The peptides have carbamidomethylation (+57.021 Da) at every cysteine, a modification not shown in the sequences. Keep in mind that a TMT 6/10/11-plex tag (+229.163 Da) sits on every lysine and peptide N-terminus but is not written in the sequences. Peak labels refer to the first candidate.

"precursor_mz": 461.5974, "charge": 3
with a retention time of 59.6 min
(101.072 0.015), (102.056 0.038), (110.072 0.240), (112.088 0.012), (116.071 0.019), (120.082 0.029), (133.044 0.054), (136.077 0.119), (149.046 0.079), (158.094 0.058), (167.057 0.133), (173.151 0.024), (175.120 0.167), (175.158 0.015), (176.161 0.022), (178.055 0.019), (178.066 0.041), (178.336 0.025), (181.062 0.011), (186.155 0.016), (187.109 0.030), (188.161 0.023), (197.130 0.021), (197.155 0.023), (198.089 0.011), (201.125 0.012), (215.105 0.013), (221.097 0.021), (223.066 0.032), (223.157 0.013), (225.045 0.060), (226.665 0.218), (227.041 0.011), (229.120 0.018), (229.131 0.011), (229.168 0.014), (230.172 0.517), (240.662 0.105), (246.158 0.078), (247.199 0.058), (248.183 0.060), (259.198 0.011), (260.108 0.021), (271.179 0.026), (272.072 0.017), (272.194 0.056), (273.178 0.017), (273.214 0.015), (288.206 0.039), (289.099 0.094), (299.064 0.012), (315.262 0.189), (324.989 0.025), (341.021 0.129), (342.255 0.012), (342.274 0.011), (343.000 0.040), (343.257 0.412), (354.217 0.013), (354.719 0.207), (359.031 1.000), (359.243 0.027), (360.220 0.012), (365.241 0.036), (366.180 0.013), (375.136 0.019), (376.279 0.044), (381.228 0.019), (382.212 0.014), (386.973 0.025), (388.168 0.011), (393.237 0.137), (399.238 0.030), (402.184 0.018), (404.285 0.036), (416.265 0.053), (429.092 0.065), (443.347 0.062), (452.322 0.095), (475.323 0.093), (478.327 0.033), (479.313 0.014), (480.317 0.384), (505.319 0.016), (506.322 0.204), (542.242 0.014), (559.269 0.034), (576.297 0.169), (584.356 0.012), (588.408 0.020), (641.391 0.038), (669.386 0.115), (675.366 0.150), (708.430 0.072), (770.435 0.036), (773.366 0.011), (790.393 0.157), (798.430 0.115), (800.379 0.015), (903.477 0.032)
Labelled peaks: immonium Q at 101.072; immonium H at 110.072; immonium R-NH3 at 112.088; immonium C(cam) at 133.044; y1-NH3 at 158.094; y1 at 175.120; cleaved tag at 230.172; b2++ at 240.662; y2-NH3 at 271.179; y2 at 288.206; a1 at 315.262; b1 at 343.257; b4++ at 354.719; internal-HLD at 366.180; internal-DVC at 375.136; internal-VCQ at 388.168; y3-NH3 at 399.238; internal-CQL at 402.184; y3 at 416.265; a2 at 452.322; b2 at 480.317; y4-NH3 at 559.269; y4 at 576.297; y5 at 675.366; b4 at 708.430; y6-NH3 at 773.366; y6 at 790.393; y7 at 903.477
Putative IDs:
1. IHLDVCQLR | very strong
Modified residues: only the fixed ones
Formula: C57[13C]4H104N17[15N]O16S
Theoretical neutral mass: 1381.7703 Da
Share of listed intensity explained: 45%
Cleavages seen: 8 of 8
Measured neutral mass: 1381.770 Da
Residues whose order the peaks leave open: none

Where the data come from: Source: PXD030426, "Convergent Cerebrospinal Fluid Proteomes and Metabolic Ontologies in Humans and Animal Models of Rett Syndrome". Species in the dataset: Homo sapiens and Rattus norvegicus. Proteolysis: trypsin. MS instrument: Orbitrap Fusion Lumos | fragmentation: HCD.